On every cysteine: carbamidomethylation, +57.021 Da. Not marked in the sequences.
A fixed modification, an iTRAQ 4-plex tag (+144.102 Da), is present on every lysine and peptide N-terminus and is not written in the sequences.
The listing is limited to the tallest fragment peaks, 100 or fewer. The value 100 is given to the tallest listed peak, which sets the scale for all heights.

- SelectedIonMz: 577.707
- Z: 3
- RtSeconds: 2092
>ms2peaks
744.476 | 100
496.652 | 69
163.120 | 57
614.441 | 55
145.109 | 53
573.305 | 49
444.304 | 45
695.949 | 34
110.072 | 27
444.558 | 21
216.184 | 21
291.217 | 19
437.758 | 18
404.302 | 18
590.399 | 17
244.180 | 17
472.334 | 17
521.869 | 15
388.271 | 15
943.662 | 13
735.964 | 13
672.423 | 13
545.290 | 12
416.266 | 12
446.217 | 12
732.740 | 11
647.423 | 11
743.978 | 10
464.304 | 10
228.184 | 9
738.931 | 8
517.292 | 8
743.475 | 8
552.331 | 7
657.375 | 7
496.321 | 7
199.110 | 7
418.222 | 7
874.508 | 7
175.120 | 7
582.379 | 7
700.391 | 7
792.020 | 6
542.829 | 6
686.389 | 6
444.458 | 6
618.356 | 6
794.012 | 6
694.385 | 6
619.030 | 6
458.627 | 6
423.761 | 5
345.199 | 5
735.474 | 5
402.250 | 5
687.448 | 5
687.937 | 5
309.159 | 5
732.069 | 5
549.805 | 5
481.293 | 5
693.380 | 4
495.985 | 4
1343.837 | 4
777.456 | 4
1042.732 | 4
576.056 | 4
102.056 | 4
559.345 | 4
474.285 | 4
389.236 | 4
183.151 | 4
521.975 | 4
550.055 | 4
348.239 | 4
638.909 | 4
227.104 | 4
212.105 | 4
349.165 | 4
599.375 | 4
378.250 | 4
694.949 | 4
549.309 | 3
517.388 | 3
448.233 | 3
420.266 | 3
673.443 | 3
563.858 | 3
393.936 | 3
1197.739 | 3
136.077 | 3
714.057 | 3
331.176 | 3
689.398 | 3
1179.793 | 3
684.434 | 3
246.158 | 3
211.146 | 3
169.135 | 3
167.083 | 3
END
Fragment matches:
291.217,y1
404.302,y2
517.388,y3
614.441,y4
943.662,y6
472.334,y6++
1042.732,y7
521.869,y7++
1179.793,y8
590.399,y8++
647.423,y9++
695.949,y10++
464.304,y10+++
744.476,y11++
496.652,y11+++
244.180,b1
552.331,b4
689.398,b5
345.199,b5++
559.345,b8++
638.909,y9-NH3++
735.964,y11-NH3++
216.184,a1
309.159,internal-PPN
349.165,internal-PNH
446.217,internal-PPNH
448.233,internal-PNHV
545.290,internal-PPNHV
777.456,internal-PNHVGK
110.072,imm(H)
Suggested sequence: VPPNHVGKPLLK (firm, 99%)
Bonds covered: 10 of 11
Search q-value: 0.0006
Measured neutral mass: 1730.099 Da

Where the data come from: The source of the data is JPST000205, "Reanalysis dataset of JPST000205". The origin of the sample is Homo sapiens. The proteins were cleaved with trypsin. Tandem mass spectra were obtained on LTQ Orbitrap Velos.